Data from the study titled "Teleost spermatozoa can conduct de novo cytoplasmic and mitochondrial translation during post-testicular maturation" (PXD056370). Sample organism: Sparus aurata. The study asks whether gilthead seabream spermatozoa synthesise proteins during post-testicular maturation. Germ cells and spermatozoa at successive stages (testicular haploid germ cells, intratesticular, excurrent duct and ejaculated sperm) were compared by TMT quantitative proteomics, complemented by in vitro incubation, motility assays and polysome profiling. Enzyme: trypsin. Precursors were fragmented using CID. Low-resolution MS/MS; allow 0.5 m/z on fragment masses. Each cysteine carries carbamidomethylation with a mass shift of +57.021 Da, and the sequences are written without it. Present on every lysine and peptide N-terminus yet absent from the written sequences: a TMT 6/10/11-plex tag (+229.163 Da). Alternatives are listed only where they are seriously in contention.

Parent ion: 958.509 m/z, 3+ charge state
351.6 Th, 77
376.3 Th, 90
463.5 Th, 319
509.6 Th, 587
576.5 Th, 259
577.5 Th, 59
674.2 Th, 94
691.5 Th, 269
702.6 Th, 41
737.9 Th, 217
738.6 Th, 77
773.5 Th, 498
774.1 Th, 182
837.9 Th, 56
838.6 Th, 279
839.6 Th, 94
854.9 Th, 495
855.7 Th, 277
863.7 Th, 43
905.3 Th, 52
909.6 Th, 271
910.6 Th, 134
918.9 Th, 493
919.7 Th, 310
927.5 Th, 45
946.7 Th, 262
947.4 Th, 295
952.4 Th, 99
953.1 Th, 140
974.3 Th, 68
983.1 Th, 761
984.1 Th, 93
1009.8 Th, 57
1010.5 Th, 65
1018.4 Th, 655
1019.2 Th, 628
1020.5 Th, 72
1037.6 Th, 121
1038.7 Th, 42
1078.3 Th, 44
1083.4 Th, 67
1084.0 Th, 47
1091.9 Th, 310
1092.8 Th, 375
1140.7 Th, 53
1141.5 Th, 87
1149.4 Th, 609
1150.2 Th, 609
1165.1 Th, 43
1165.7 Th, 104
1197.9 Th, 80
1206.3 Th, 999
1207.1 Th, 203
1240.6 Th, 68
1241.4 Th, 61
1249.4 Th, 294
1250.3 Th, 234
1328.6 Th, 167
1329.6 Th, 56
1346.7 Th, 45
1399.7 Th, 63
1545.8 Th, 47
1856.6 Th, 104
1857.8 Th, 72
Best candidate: KDTVDNSQQAYQQAFDISK
How sure: firm, 99%
Theoretical neutral mass: 2872.5175 Da
Matched intensity: 61%
Bonds covered: 13 of 18
Source protein: Tyrosine 3-monooxygenase/tryptophan 5-monooxygenase activation protein beta (YWHAB, A0A671XKB9)
Location: 139-157
Species: Sparus aurata
Peak labels:
351.6 Th, 77 unassigned
376.3 Th, 90 y1
463.5 Th, 319 y2
509.6 Th, 587 b5++
576.5 Th, 259 y3
577.5 Th, 59 y3 isotope
674.2 Th, 94 b8++
691.5 Th, 269 y4
702.6 Th, 41 b2
737.9 Th, 217 b9++
738.6 Th, 77 unassigned
773.5 Th, 498 b10++
774.1 Th, 182 unassigned
837.9 Th, 56 unassigned
838.6 Th, 279 y5
839.6 Th, 94 y5 isotope
854.9 Th, 495 b11++
855.7 Th, 277 unassigned
863.7 Th, 43 unassigned
905.3 Th, 52 unassigned
909.6 Th, 271 y6
910.6 Th, 134 y6 isotope
918.9 Th, 493 b12++
919.7 Th, 310 unassigned
927.5 Th, 45 unassigned
946.7 Th, 262 unassigned
947.4 Th, 295 unassigned
952.4 Th, 99 unassigned
953.1 Th, 140 unassigned
974.3 Th, 68 unassigned
983.1 Th, 761 b13++
984.1 Th, 93 unassigned
1009.8 Th, 57 b14-H2O++
1010.5 Th, 65 unassigned
1018.4 Th, 655 b14++
1019.2 Th, 628 unassigned
1020.5 Th, 72 unassigned
1037.6 Th, 121 y7
1038.7 Th, 42 y7 isotope
1078.3 Th, 44 unassigned
1083.4 Th, 67 unassigned
1084.0 Th, 47 unassigned
1091.9 Th, 310 b15++
1092.8 Th, 375 unassigned
1140.7 Th, 53 b16-H2O++
1141.5 Th, 87 unassigned
1149.4 Th, 609 b16++
1150.2 Th, 609 unassigned
1165.1 Th, 43 unassigned
1165.7 Th, 104 y8
1197.9 Th, 80 unassigned
1206.3 Th, 999 b17++
1207.1 Th, 203 unassigned
1240.6 Th, 68 unassigned
1241.4 Th, 61 unassigned
1249.4 Th, 294 unassigned
1250.3 Th, 234 unassigned
1328.6 Th, 167 y9
1329.6 Th, 56 y9 isotope
1346.7 Th, 45 b8
1399.7 Th, 63 unassigned
1545.8 Th, 47 b10
1856.6 Th, 104 unassigned
1857.8 Th, 72 unassigned